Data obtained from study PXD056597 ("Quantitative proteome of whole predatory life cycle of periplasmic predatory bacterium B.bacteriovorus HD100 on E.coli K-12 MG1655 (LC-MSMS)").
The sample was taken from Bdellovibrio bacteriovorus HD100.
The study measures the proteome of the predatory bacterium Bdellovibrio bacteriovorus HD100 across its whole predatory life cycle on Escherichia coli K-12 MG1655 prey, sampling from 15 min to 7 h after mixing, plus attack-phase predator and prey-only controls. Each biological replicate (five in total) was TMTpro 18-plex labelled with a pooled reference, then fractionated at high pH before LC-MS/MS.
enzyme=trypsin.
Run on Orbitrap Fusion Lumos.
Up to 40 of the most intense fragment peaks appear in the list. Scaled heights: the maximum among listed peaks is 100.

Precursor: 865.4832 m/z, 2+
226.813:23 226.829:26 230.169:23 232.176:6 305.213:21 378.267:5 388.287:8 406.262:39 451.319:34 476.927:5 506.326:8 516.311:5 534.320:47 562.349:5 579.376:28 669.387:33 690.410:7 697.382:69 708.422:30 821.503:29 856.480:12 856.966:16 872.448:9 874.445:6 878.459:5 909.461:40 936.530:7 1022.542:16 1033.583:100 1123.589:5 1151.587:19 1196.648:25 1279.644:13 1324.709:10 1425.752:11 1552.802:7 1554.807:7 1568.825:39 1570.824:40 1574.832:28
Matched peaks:
ion	m/z
y1 +K[TMTpro]	451.319
y2 +Q	579.376
y3 +E	708.422
y4 +I	821.503
y5 +D	936.530
y6 +P	1033.583
y7 +Y	1196.648
y8 +Q	1324.709
b1 +[TMTpro]-T	406.262
b2 +Q	534.320
b3 +Y	697.382
b5 +PD	909.461
b6 +I	1022.542
b7 +E	1151.587
b8 +Q	1279.644
y2-NH3	562.349
y3-H2O	690.410
b2-H2O	516.311
a1	378.267
a2	506.326
a3	669.387
a7	1123.589
p-H2O++	856.480
p-NH3++	856.966
cleaved tag	305.213
Candidate peptides:
1) [TMTpro]-TQYPDIEQK[TMTpro]	99%
Formula: C65[13C]14H126N14[15N]4O24; Theoretical neutral mass: 1728.9543 Da; Precursor error: -1.4 ppm; Share of listed intensity explained: 72%; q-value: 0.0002; Source protein: Phosphonates-binding protein (phnD, Q6MIP6); Organism: Bdellovibrio bacteriovorus; Observed mass: 1728.952 Da; Order not fixed by the main ion series: none